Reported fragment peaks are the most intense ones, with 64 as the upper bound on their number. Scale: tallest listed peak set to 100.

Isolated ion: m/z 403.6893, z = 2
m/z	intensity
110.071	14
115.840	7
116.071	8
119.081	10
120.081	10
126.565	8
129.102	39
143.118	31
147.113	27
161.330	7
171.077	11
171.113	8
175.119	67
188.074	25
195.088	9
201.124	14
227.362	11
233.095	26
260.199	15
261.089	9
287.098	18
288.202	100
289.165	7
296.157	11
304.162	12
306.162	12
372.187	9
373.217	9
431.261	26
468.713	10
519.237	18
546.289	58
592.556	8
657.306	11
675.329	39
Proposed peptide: MEDGNIK (prob. 99%)
Molecular formula: C32H55N9O13S; Precursor error: +0.1 ppm; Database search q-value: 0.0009; Protein: Integrin alpha-1 (ITGA1, P56199); Residues the ladder does not order: G4-N5
Marked peaks: y1-H2O at 129.102 | y1 at 147.113 | a2 at 233.095 | y2 at 260.199 | b2 at 261.089 | int(DGN) at 287.098 | y4 at 431.261 | y5 at 546.289 | y6 at 675.329

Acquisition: The sample under study is from Homo sapiens. Conditions of this sample: strain: ARPE-19; material: late endosomes; genotype: wild type. Peptides were generated by digestion with trypsin. Mass spectrometer: Q Exactive HF.